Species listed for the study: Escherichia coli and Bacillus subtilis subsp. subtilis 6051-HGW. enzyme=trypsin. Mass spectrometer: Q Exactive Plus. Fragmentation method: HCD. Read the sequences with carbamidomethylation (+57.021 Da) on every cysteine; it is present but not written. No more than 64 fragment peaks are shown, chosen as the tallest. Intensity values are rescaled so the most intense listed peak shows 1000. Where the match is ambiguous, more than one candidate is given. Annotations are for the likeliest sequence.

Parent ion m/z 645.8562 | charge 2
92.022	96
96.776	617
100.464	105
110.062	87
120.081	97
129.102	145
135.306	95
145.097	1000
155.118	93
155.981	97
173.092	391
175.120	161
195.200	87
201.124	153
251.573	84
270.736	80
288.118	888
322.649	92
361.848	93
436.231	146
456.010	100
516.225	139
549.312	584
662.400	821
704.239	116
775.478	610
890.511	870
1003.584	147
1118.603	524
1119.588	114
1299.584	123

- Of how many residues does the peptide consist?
  11 amino acid residues.

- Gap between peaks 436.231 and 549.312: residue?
  Taking the difference yields 113.081, in agreement with leucine or isoleucine (L/I), residue mass 113.084.

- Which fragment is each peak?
  175.120 (y1 +R); 436.231 (y3 +FN); 549.312 (y4 +L); 662.400 (y5 +L); 775.478 (y6 +I); 890.511 (y7 +D); 1003.584 (y8 +L); 1118.603 (y9 +D); 173.092 (b2 +TA); 288.118 (b3 +D); 516.225 (b5 +LD); 145.097 (a2); 120.081 (F immonium)

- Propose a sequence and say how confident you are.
  TADLDILLFNR, 0.99

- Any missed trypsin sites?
  No missed sites.